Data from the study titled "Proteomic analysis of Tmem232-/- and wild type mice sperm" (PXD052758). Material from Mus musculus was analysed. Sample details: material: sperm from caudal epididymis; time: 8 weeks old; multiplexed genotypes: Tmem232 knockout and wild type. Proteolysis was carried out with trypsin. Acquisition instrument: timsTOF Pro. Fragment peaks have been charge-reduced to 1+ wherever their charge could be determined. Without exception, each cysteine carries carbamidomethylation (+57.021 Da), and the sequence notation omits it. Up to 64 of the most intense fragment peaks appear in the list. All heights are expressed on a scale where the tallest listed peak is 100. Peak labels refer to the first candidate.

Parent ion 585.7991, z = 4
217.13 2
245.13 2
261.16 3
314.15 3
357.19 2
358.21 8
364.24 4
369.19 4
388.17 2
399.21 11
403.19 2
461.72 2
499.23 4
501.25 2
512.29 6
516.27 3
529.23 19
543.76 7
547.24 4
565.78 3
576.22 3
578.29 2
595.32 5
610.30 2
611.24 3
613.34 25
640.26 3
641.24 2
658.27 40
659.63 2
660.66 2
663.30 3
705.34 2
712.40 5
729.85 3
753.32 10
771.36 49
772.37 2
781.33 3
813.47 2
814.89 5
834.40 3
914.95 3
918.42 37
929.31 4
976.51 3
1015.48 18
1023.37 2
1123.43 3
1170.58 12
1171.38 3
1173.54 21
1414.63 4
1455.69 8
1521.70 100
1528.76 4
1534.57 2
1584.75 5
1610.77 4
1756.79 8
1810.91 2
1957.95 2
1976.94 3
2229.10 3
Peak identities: 399.21 = y3, 512.29 = y4, 613.34 = y5, 712.40 = y6, 813.47 = y7, 1976.94 = y19, 705.34 = y20^3+, 364.24 = b3, 565.78 = b10^2+, 814.89 = b16^2+, 914.95 = b18^2+, 610.30 = b18^3+, 595.32 = y5-H2O, 1610.77 = b16-H2O, 1810.91 = b18-H2O
Leading candidate: LLHTDGAHERPGGDATVTISHR - 90%
Mods: none
Monoisotopic mass: 2339.1731 Da
Explained intensity: 16%
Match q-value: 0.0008
Precursor neutral mass: 2339.167 Da
Specificity: one end was not made by the enzyme